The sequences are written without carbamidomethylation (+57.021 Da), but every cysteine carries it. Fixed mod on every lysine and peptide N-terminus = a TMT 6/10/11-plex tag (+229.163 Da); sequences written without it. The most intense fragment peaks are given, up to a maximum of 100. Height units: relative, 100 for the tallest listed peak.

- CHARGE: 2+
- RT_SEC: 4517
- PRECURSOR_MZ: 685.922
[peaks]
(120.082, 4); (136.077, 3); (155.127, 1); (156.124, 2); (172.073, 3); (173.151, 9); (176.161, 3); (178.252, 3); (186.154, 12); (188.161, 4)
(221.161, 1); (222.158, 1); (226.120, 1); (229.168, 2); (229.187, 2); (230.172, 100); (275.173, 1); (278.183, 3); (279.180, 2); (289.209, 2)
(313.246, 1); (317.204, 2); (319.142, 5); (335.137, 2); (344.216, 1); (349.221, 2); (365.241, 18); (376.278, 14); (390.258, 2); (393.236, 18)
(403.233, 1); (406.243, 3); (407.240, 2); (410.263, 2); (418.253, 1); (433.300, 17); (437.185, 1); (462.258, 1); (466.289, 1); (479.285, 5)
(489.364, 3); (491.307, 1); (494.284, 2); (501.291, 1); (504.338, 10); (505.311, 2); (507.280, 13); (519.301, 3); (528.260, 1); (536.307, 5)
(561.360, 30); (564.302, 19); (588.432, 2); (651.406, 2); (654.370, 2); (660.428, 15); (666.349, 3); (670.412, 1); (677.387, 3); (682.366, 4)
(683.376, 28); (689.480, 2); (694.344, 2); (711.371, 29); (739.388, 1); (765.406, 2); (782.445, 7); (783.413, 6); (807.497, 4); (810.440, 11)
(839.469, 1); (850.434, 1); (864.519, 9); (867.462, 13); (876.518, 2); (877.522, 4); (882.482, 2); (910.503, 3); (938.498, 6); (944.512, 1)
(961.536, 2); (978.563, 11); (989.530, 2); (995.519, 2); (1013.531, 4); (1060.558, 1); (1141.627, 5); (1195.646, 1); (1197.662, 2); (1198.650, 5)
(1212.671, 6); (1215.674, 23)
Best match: STTYTVLK
Confidence in the match: 0.90
Molecular formula: C57[13C]8H109N11[15N]2O18 | Calculated mass: 1369.8223 Da | Cleavages seen: 7 of 7 | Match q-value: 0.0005 | Residues whose order the peaks leave open: none
Annotated peaks:
| m/z | ion |
|---|---|
| 376.278 | y1 |
| 489.364 | y2 |
| 588.432 | y3 |
| 689.480 | y4 |
| 317.204 | b1 |
| 418.253 | b2 |
| 519.301 | b3 |
| 682.366 | b4 |
| 783.413 | b5 |
| 882.482 | b6 |
| 501.291 | b3-H2O |
| 765.406 | b5-H2O |
| 289.209 | a1 |
| 390.258 | a2 |
| 491.307 | a3 |
| 654.370 | a4 |
| 136.077 | imm Y |
| 230.172 | cleaved tag |

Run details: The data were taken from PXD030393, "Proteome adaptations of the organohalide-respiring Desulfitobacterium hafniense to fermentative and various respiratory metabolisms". Sample origin: Desulfitobacterium hafniense DCB-2. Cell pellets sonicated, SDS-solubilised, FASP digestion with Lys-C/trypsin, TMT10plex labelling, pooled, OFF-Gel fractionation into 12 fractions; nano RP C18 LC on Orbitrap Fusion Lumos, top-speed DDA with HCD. Experimental condition: strain: DCB-2; material: cells; extract: OFF-Gel peptide fraction; fraction: 12. The proteins were cleaved with trypsin. Spectra were acquired by HCD fragmentation; the instrument was Orbitrap Fusion Lumos.